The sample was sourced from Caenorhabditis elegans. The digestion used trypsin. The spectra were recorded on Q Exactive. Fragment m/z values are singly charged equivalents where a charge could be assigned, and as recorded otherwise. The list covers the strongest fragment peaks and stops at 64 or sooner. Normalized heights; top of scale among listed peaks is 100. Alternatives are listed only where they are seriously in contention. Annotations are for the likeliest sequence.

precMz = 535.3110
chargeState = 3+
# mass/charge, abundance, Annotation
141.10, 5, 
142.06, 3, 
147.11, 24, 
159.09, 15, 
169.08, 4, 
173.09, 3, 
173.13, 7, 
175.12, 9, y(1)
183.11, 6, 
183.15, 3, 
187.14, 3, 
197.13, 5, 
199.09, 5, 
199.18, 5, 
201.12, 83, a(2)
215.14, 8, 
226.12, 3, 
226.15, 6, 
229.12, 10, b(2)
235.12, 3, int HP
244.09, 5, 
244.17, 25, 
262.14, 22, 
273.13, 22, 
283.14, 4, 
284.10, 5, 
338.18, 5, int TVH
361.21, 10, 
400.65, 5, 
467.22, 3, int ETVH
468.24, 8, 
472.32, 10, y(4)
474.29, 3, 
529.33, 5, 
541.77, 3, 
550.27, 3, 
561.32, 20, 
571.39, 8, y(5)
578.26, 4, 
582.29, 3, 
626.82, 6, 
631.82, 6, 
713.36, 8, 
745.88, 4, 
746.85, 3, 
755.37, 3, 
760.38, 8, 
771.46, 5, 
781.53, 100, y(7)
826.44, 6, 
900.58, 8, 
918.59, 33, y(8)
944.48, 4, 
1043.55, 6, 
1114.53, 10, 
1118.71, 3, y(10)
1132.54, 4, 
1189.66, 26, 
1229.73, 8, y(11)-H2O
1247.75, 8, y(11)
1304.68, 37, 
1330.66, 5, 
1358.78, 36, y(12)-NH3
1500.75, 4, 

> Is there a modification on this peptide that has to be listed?
No reportable modification.

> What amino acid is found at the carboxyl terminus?
Arginine [R].

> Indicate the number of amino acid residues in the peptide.
14 residues long.

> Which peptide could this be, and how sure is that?
DLQETVHPLVAILR
Estimated confidence: 99%

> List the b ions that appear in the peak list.
b2.

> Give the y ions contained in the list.
y1, y4, y5, y7, y8, y10 and y11.